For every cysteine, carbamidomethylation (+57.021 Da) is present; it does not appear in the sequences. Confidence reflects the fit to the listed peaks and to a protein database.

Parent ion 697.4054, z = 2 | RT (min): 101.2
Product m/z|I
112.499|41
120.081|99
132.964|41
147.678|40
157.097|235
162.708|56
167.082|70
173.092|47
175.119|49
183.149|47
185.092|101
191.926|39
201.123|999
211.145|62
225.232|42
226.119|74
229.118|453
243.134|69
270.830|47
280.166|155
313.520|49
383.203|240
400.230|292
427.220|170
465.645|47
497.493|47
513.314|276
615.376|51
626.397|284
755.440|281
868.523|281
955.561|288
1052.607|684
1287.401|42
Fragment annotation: 175.119 [y1]; 400.230 [y3]; 513.314 [y4]; 626.397 [y5]; 755.440 [y6]; 868.523 [y7]; 955.561 [y8]; 1052.607 [y9]; 229.118 [b2]; 383.203 [y3-NH3]; 201.123 [a2]; 157.097 [int PS-CO]; 167.082 [int PS-H2O]; 183.149 [int LP-CO]; 185.092 [int PS]; 211.145 [int LP]; 226.119 [int PQ]; 243.134 [int LE]; 427.220 [int PSLE]
Leading candidate: DLLPSLELLPQR (confidence 99%)
Modifications: none
Chemical formula: C63H108N16O19
Theoretical neutral mass: 1392.7977 Da
Mass error: -1.0 ppm
Backbone bonds with an ion: 9 of 11
Protein: Saccharopine dehydrogenase [NAD(+), L-lysine-forming] (LYS1, P38998)
Taxon: Saccharomyces cerevisiae
Measured neutral mass: 1392.796 Da

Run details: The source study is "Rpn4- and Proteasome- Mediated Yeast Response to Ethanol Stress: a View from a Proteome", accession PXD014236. The sample was prepared from Saccharomyces cerevisiae. Sample conditions: medium: YPD. Proteolysis was carried out with trypsin. Instrument: Q Exactive HF.